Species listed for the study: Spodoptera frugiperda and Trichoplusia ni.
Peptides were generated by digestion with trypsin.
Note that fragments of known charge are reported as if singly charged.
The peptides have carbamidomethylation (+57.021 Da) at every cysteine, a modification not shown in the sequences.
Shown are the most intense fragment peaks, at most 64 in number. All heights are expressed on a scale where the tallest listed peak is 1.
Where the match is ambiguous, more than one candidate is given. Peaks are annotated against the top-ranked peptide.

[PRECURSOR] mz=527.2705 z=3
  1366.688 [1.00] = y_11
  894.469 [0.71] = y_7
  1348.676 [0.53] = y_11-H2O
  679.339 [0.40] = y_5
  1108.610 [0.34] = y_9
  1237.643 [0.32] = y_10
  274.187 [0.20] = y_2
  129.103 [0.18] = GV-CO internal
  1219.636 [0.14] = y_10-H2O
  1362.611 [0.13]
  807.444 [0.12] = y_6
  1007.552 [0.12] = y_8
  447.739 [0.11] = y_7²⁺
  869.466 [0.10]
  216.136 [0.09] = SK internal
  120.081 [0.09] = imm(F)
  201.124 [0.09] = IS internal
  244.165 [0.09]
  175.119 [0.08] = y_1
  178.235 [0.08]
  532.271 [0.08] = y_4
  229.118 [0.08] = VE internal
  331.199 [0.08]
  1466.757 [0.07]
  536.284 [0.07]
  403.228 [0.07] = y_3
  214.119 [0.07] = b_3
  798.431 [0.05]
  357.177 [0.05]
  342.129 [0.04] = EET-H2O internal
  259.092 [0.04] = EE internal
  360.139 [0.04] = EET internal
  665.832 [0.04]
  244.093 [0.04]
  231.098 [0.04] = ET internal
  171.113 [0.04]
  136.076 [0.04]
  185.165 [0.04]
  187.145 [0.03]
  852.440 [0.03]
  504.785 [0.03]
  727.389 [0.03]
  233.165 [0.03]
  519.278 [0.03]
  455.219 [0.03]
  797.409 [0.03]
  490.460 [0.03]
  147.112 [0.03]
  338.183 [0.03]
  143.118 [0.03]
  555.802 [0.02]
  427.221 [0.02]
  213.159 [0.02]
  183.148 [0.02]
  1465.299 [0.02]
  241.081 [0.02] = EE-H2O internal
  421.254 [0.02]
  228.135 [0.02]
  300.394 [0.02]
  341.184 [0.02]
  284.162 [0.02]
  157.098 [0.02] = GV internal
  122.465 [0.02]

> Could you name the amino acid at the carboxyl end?
R, that is, arginine.

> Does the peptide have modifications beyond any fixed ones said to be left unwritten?
No, none to report.

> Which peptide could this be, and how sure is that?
{"GGVEETISKFEEVR": 0.99}

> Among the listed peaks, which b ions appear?
b3.

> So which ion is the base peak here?
The peak at m/z 1366.688 belongs to y_11, i.e. the last 11 residues (EETISKFEEVR), charge 1+.

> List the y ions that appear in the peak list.
y1, y2, y3, y4, y5, y6, y7, y8, y9, y10 and y11.

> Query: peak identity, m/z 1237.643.
m/z 1237.643 = y_10; the last 10 residues (ETISKFEEVR), charge 1+.